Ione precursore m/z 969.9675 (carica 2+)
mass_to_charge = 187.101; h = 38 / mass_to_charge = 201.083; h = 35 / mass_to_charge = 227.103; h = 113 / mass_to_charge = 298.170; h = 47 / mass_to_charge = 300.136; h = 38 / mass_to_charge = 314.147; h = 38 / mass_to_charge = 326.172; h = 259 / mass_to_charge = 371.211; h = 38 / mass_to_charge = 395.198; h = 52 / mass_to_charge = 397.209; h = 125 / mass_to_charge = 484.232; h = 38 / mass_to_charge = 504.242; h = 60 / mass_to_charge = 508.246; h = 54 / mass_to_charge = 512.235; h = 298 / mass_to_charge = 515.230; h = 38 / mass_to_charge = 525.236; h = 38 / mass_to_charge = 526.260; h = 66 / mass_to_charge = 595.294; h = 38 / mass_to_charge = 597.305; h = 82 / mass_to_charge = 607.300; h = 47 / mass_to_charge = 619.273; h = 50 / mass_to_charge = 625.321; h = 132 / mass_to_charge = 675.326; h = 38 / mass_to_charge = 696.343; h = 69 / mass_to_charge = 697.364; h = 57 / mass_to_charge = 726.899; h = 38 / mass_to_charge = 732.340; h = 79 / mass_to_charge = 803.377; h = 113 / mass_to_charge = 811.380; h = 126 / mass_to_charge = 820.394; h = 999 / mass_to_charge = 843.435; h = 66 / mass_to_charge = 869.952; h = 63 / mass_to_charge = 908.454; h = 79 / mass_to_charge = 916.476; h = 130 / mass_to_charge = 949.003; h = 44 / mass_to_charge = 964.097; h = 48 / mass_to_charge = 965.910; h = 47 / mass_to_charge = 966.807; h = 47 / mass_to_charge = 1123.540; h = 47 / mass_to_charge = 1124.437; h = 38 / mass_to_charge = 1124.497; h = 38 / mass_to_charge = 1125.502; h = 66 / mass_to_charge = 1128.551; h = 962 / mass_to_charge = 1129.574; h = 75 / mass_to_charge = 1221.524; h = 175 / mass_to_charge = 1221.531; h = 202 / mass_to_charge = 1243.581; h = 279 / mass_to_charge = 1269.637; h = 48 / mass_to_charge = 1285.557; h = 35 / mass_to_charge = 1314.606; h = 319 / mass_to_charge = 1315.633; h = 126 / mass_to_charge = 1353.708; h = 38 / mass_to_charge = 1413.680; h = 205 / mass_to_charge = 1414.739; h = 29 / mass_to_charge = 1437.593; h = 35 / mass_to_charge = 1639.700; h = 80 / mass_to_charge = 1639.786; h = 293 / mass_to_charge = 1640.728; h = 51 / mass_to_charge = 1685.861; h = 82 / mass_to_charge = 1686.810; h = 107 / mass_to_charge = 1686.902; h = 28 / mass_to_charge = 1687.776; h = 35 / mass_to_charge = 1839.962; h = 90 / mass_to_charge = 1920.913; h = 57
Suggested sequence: EAVPEVADPDLALDEAER
Match confidence: high, 99%
Competing matches: none close
Calculated mass: 1937.9218 Da
Matched intensity: 66%
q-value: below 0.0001
Precursor neutral mass: 1937.920 Da
Residues whose order the peaks leave open: E1-A2, P9-D10, E15-R18
Fragment ions: 201.083 -> b2, 227.103 -> internal-PE, 326.172 -> internal-VPE, 397.209 -> b4, 504.242 -> y4, 508.246 -> b5-H2O, 512.235 -> internal-PEVAD, 526.260 -> b5, 607.300 -> b6-H2O, 619.273 -> y5, 625.321 -> b6, 696.343 -> b7, 732.340 -> y6, 803.377 -> y7, 811.380 -> b8, 820.394 -> y15++, 916.476 -> y8, 1128.551 -> y10, 1243.581 -> y11, 1314.606 -> y12, 1413.680 -> y13, 1639.786 -> y15

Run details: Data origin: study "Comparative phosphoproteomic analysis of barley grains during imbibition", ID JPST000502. Experimental condition: organism: Hordeum vulgare; strain: Golden Promise; material: embryo; extract: phosphopeptide enrichment (HAMMOC, titania). Proteolysis: trypsin. Instrument for these spectra: TripleTOF 5600.